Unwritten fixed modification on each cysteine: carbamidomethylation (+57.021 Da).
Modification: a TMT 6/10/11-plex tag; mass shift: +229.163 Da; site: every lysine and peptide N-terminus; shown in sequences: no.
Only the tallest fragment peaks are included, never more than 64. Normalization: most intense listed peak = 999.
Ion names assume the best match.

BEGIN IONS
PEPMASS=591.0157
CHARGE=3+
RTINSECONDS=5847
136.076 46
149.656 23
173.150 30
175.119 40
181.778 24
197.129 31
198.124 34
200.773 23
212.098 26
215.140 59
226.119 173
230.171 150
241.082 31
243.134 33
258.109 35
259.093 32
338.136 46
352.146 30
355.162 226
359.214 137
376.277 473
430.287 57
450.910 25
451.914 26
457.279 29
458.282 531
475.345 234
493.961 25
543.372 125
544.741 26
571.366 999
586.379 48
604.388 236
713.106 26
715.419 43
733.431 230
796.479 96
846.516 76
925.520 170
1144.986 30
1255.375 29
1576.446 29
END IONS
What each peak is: {"376.277": "y(1) +K", "475.345": "y(2) +V", "604.388": "y(3) +E", "733.431": "y(4) +E", "846.516": "y(5) +I", "359.214": "b(1) +E", "458.282": "b(2) +V", "571.366": "b(3) +I", "796.479": "b(5) +PQ", "925.520": "b(6) +E", "586.379": "y(3)-H2O", "715.419": "y(4)-H2O", "430.287": "a(2)", "543.372": "a(3)", "198.124": "int. PQ-CO", "215.140": "int. EI-CO", "226.119": "int. PQ", "241.082": "int. EE-H2O", "243.134": "int. EI", "258.109": "int. QE", "259.093": "int. EE", "355.162": "int. PQE", "230.171": "intact tag"}
Assignment: EVIPQEIEEVK (prob. 0.99)
Formula: C74[13C]8H137N15[15N]2O25
Explained intensity: 88%
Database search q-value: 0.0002
Source protein: Dystonin (Dst, Q91ZU6)
Protein positions: 6882-6892
Organism: Mus musculus

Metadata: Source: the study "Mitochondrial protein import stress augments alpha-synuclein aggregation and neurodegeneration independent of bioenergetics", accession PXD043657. organism=Mus musculus. Conditions of this sample: material: spinal cord, Triton X-100 insoluble fraction; extract: 0.5% Triton X-100 insoluble fraction. The protease here was trypsin. Instrument = Orbitrap Fusion Lumos.